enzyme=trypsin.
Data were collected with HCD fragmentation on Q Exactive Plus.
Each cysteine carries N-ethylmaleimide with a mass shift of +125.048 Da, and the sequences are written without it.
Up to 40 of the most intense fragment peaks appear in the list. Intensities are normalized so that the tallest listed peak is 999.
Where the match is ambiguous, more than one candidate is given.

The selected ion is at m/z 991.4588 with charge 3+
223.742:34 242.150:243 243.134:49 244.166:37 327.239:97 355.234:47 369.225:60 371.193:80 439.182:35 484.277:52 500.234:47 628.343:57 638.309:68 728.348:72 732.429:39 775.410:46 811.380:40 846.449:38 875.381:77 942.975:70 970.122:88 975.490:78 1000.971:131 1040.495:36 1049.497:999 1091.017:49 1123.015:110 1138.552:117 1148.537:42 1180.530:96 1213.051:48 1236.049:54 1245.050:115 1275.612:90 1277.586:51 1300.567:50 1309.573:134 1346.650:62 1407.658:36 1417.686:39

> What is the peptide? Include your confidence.
IGALEEDM[+15.9949]PPEDELAAHYEAFGTTPPR
Probability correct: 99%
Close rivals: none close

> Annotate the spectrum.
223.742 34 unknown
242.150 243 b3
243.134 49 internal-LE
244.166 37 unknown
327.239 97 a4
355.234 47 b4
369.225 60 y3
371.193 80 internal-GALE
439.182 35 internal-PPED
484.277 52 b5
500.234 47 unknown
628.343 57 y6
638.309 68 y11++
728.348 72 b7
732.429 39 unknown
775.410 46 y7
811.380 40 b8-CH4SO
846.449 38 y8
875.381 77 b8
942.975 70 unknown
970.122 88 p-CH4SO+++
975.490 78 y9
1000.971 131 y18++
1040.495 36 y19-H2O++
1049.497 999 y19++
1091.017 49 y20-CH4SO++
1123.015 110 y20++
1138.552 117 y10
1148.537 42 y21-CH4SO++
1180.530 96 y21++
1213.051 48 y22-CH4SO++
1236.049 54 y22-H2O++
1245.050 115 y22++
1275.612 90 y11
1277.586 51 unknown
1300.567 50 y23-H2O++
1309.573 134 y23++
1346.650 62 y12
1407.658 36 unknown
1417.686 39 y13

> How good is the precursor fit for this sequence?
The m/z calculates to 991.4588, so the error is 0.0 ppm.

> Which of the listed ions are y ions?
y3, y6, y7, y8, y9, y10, y11, y12, y13, y18, y19, y20, y21, y22 and y23.

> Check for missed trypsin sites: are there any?
No.